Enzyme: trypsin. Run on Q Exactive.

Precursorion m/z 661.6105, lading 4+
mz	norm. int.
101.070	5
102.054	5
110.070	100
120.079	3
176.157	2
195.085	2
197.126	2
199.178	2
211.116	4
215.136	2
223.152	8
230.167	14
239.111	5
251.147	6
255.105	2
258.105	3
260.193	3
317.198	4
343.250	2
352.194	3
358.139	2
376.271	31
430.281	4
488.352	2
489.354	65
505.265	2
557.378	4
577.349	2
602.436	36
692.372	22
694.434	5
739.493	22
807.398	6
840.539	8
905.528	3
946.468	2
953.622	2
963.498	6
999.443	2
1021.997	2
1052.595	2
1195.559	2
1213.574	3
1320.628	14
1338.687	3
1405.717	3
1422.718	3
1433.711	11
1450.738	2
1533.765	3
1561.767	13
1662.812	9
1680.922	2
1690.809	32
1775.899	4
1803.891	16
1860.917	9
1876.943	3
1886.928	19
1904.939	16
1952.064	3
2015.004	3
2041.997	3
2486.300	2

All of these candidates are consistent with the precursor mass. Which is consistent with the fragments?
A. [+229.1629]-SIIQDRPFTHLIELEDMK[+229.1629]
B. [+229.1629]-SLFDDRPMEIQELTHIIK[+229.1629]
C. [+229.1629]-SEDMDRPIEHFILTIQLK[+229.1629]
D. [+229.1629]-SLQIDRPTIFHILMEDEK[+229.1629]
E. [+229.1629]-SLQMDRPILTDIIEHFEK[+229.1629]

Answer: B

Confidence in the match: 90%
Fragment ions: 376.271 (y1), 489.354 (y2), 602.436 (y3), 739.493 (y4), 840.539 (y5), 953.622 (y6), 1680.922 (y12), 1952.064 (y14), 317.198 (b1), 430.281 (b2), 577.349 (b3), 692.372 (b4), 807.398 (b5), 963.498 (b6), 1320.628 (b9), 1433.711 (b10), 1561.767 (b11), 1690.809 (b12), 1803.891 (b13), 1904.939 (b14), 2041.997 (b15), 946.468 (b6-NH3), 1886.928 (b14-H2O), 1405.717 (a10), 1533.765 (a11), 1662.812 (a12), 1775.899 (a13), 1876.943 (a14), 197.126 (internal LT-H2O), 211.116 (internal TH-CO), 215.136 (internal LT), 223.152 (internal HI-CO), 239.111 (internal TH), 251.147 (internal HI), 258.105 (internal QE), 352.194 (internal LTH), 358.139 (internal PME), 101.070 (Q immonium), 102.054 (E immonium), 110.070 (H immonium), 120.079 (F immonium), 230.167 (whole tag)